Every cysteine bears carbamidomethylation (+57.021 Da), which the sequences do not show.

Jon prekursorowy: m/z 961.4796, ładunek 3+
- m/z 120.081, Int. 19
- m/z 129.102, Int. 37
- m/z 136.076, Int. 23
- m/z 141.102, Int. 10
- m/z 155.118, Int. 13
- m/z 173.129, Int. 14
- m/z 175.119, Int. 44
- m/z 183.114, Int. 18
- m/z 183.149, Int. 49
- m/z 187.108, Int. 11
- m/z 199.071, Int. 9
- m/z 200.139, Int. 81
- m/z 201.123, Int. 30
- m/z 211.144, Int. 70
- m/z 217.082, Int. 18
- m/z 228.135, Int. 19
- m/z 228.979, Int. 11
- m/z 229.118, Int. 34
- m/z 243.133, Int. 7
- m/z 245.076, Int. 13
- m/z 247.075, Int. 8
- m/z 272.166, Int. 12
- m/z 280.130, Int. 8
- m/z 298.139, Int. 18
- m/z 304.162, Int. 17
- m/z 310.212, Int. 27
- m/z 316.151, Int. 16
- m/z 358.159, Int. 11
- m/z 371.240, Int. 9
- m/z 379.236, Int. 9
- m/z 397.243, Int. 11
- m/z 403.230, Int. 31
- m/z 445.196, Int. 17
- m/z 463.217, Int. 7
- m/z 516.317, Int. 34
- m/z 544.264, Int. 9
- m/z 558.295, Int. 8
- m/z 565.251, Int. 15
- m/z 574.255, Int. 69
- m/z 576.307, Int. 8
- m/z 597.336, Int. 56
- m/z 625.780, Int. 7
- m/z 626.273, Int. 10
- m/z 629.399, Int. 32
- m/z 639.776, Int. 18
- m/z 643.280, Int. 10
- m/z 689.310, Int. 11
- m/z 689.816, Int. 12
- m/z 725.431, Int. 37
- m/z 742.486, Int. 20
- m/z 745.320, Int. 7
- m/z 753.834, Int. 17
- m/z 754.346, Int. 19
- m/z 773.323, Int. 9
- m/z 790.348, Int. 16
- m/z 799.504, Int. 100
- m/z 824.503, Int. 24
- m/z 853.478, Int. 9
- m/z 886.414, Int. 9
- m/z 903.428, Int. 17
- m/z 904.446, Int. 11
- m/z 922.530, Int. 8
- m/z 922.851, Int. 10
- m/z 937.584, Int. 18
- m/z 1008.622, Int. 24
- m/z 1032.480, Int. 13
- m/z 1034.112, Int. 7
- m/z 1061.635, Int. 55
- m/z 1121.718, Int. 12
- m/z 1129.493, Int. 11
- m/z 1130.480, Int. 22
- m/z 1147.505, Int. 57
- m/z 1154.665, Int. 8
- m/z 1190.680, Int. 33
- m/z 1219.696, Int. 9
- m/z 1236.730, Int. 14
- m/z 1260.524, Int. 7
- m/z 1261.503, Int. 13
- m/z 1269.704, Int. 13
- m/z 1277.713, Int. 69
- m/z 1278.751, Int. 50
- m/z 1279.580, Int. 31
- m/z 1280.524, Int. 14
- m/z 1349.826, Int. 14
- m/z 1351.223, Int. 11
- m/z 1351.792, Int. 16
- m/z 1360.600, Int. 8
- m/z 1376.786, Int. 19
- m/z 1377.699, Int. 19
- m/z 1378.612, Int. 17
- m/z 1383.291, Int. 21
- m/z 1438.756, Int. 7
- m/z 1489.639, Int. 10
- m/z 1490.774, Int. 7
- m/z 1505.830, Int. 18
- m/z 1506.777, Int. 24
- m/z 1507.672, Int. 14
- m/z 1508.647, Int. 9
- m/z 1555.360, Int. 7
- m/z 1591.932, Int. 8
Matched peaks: [(175.119, "y1"), (304.162, "y2"), (403.230, "y3"), (516.317, "y4"), (629.399, "y5"), (742.486, "y6"), (799.504, "y7"), (1061.635, "y9"), (1190.680, "y10"), (1277.713, "y11"), (1376.786, "y12"), (1505.830, "y13"), (1377.699, "y23 2+"), (643.280, "b5"), (790.348, "b6"), (903.428, "b7"), (1032.480, "b8"), (1147.505, "b9"), (574.255, "b9 2+"), (639.776, "b10 2+"), (689.310, "b11 2+"), (753.834, "b12 2+"), (773.323, "b6-NH3"), (886.414, "b7-NH3"), (1129.493, "b9-H2O"), (1130.480, "b9-NH3"), (565.251, "b9-H2O 2+"), (1260.524, "b10-H2O"), (1360.600, "b11-NH3"), (1489.639, "b12-NH3"), (745.320, "b12-NH3 2+"), (187.108, "int(VS)"), (199.071, "int(SE-H2O)"), (201.123, "int(VE-CO)"), (217.082, "int(SE)"), (229.118, "int(VE)"), (243.133, "int(LE)"), (245.076, "int(ED)"), (247.075, "int(DM)"), (298.139, "int(EVS-H2O)"), (316.151, "int(EVS)"), (358.159, "int(LED)"), (445.196, "int(EVSE)"), (120.081, "imm. F"), (136.076, "imm. Y"), (689.816, "b11 2+ isotope")]
Proposed peptide: QFHTEFLEDMVEVSEVYGLLIVER
Chance of being right: 99%
Modified residues: none | Formula: C131H200N30O41S | Intensity explained: 52% | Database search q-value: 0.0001 | Precursor neutral mass: 2881.417 Da | Order taken from the database: F2-E5, V16-Y17

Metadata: The sample: organism: Metallosphaera javensis; material: whole cells; treatment: none (host monoculture). The digest was prepared with trypsin. Instrument used: Orbitrap Exploris 480. Fragmentation used: HCD.